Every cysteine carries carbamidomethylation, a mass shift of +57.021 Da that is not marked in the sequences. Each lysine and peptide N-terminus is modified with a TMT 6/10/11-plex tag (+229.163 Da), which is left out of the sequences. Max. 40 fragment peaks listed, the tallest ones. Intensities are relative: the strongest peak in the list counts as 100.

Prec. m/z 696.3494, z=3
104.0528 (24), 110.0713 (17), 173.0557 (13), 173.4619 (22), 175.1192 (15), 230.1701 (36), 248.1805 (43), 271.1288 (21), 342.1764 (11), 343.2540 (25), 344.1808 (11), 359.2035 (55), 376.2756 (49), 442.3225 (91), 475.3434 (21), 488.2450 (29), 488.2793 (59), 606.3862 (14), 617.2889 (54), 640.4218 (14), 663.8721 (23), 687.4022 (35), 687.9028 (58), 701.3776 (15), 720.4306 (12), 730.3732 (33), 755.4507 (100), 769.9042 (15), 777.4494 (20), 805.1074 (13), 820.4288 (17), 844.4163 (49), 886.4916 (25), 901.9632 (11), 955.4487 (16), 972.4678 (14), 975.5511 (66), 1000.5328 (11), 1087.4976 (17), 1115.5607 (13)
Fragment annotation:
175.1192,y1+
359.2035,y3+
488.2450,y4+
617.2889,y5+
730.3732,y6+
844.4163,y7+
972.4678,y8+
1087.4976,y9+
343.2540,b1+
442.3225,b2+
640.4218,b4+
755.4507,b5+
886.4916,b6+
1000.5328,b7+
1115.5607,b8+
342.1764,y3-NH3+
955.4487,y8-NH3+
104.0528,Imm-M
230.1701,tag ion
Peptide: IVPTDMNDQNLEEPSR, probability 99%
Modifications: only the fixed ones | Formula: C84[13C]4H144N23[15N]O32S | Theoretical neutral mass: 2086.0204 Da | Precursor mass error: +2.9 ppm | Protein: Alpha-1,2-mannosyltransferase ALG9 (ALG9, Q9H6U8) | Position in protein: 511-526 | Organism: Homo sapiens | Residues the ladder does not order: P3-T4, P14-S15

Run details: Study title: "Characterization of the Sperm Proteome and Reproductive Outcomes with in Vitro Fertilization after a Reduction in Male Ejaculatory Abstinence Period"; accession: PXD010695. Organism(s): Homo sapiens. Conditions of this sample: material: sperm from semen; clinical group: normal. Digestion of the proteins employed trypsin. Which instrument and fragmentation? Orbitrap Fusion and HCD.